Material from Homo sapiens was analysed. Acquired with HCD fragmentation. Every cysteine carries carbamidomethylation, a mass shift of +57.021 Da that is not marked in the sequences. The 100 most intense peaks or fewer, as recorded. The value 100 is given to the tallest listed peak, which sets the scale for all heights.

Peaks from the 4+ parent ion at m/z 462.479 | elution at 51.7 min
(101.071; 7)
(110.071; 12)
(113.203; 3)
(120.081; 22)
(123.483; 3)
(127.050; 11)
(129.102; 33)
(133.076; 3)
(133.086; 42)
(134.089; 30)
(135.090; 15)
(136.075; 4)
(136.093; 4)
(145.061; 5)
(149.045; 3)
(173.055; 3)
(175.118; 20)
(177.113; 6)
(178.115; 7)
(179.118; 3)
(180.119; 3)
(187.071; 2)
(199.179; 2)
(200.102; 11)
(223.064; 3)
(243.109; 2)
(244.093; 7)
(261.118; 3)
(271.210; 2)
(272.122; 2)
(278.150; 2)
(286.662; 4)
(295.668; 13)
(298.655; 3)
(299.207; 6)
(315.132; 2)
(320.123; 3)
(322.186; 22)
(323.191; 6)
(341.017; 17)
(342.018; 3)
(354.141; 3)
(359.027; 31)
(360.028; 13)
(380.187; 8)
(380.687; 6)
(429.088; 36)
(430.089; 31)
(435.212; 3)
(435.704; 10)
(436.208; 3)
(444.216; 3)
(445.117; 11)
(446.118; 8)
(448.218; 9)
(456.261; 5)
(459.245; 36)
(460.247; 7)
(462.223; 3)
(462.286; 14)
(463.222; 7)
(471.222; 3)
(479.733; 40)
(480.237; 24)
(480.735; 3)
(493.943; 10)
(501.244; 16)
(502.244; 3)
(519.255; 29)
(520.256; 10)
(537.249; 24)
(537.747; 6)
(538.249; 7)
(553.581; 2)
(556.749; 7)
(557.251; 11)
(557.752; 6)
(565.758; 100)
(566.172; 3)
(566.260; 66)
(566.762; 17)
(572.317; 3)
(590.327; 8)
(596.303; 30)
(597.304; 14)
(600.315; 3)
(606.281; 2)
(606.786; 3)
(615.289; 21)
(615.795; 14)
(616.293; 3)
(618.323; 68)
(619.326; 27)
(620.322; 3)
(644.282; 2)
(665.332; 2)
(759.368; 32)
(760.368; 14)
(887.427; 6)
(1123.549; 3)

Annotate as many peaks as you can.
565.758: y9++; 618.323: b6+; 566.260: y9++ isotope; 479.733: y7++; 459.245: y3+; 759.368: y5+; 596.303: y4+; 519.255: b5+; 619.326: b6+ isotope; 537.249: y8++; 480.237: y7++ isotope; 322.186: y2+; 120.081: imm F; 615.289: y10++; 175.118: y1+; 566.762: y9++ 2nd isotope; 501.244: b5-H2O+; 615.795: y10++ isotope; 597.304: y4+ isotope; 760.368: y5+ isotope; 110.071: imm H; 200.102: internal AQ; 435.704: y6-NH3++; 520.256: b5+ isotope; 448.218: b4+; 590.327: a6+; 380.187: y5++; 101.071: imm Q; 538.249: y8++ 2nd isotope; 556.749: y9-H2O++; 244.093: internal GDA; 460.247: y3+ isotope; 380.687: y5++ isotope; 299.207: internal KAV; 887.427: y6+; 537.747: y8++ isotope; 323.191: y2+ isotope; 145.061: a2+; 136.075: imm Y; 616.293: y10++ 2nd isotope; 502.244: b5-H2O+ isotope; 298.655: y4++; 320.123: b3+; 606.786: y10-H2O++ isotope; 480.735: y7++ 2nd isotope; 600.315: b6-H2O+; 173.055: b2+; 471.222: y7-NH3++; 436.208: y6-NH3++ isotope; 444.216: y6++; 272.122: internal VGD; 606.281: y10-H2O++; 315.132: internal DAQ; 187.071: internal DA

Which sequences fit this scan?
  DGFKAVVGDAQYHHFR 99%